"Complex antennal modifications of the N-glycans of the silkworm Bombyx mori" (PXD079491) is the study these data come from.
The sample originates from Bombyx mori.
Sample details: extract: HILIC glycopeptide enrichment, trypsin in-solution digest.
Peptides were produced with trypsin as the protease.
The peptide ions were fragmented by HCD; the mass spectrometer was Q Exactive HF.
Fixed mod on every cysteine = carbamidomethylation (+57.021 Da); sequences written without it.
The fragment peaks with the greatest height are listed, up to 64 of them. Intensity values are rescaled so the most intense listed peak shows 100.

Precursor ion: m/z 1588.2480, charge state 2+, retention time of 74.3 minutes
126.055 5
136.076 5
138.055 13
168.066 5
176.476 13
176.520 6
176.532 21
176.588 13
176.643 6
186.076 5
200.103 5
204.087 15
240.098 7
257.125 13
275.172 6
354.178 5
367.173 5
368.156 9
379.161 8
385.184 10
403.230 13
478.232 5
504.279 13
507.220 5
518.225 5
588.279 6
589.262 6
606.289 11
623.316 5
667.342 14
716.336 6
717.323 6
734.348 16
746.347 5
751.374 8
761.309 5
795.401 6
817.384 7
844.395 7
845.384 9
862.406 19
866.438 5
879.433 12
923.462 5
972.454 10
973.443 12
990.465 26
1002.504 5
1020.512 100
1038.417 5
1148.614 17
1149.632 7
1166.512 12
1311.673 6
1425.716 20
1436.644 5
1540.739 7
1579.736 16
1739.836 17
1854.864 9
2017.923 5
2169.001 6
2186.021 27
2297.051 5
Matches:
1) VGSYAQQQQPAYDAQDNYKPGAQYTGAAGK (0.99)
Monoisotopic mass: 3174.4643 Da
Mass error: +5.4 ppm
Explained intensity: 72%
Stretches of unproven order: V1-A5, P10-A11, A14-Q15, G26-A27, A28-K30
What each peak is: y(11) at 1020.512, y(21) at 2186.021, b(9) at 990.465, y(14) at 1425.716, b(8) at 862.406, y(12) at 1148.614, y(17) at 1739.836, b(7) at 734.348, precursor-NH3(2+) at 1579.736, y(7) at 667.342, QQ internal at 257.125, y(6) at 504.279, y(5) at 403.230, b(9)-NH3 at 973.443, b(6) at 606.289, b(9)-H2O at 972.454, QQQ internal at 385.184, y(18) at 1854.864, b(8)-NH3 at 845.384, GSYA internal at 379.161, b(8)-H2O at 844.395, y(15) at 1540.739, y(8) at 795.401, y(21)-NH3 at 2169.001, b(7)-H2O at 716.336, y(13) at 1311.673, b(6)-H2O at 588.279, y(3) at 275.172, b(6)-NH3 at 589.262, b(7)-NH3 at 717.323, y(11)-H2O at 1002.504, PAYDA internal at 518.225, imm Y at 136.076, b(5) at 478.232, y(10) at 923.462, b(13) at 1436.644, AQ internal at 200.103, y(9) at 866.438, y(22)-NH3 at 2297.051, QQP internal at 354.178, y(19) at 2017.923